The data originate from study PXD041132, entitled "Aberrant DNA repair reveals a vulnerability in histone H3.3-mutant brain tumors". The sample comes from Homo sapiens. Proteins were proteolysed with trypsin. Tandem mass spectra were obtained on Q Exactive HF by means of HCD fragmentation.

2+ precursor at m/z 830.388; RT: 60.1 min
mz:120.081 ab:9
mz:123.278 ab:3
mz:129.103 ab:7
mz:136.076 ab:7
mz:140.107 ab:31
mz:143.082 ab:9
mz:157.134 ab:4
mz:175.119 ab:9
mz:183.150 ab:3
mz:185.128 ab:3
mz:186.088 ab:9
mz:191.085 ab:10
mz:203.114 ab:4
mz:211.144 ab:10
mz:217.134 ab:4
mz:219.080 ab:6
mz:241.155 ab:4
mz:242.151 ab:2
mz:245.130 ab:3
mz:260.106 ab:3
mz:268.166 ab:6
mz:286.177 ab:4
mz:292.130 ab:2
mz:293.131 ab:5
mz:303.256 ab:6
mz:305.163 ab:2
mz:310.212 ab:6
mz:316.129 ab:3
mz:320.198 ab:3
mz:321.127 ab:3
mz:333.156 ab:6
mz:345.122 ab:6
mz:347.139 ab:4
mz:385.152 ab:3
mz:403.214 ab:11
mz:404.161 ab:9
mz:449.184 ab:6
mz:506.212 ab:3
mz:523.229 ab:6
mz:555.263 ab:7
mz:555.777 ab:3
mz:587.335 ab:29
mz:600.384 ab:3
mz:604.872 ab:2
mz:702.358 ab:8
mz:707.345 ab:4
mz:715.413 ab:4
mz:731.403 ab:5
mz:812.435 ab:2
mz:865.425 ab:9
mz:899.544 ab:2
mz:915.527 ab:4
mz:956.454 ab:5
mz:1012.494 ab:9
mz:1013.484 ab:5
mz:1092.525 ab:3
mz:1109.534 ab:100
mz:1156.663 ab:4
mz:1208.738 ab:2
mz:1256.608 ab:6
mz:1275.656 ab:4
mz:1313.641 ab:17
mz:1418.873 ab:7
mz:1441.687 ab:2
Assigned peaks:
175.119,y1+
403.214,y3+
587.335,y4+
702.358,y5+
865.425,y6+
1012.494,y7+
1256.608,y9+
1313.641,y10+
1441.687,y11+
219.080,b2+
347.139,b3+
404.161,b4+
1092.525,y8-NH3+
191.085,a2+
186.088,int(QG)
217.134,int(FP-CO)
245.130,int(FP)
260.106,int(MQ)
333.156,int(QGF)
555.263,int(FPFY)
707.345,int(PFYDK[Propionyl])
120.081,imm(F)
136.076,imm(Y)
Candidate: SMQGFPFYDK[Propionyl]PMR (90%)
Calculated mass: 1658.7585 Da | Matched intensity: 38% | Source protein: U1 small nuclear ribonucleoprotein A (SNRPA, P09012) | Organism: Homo sapiens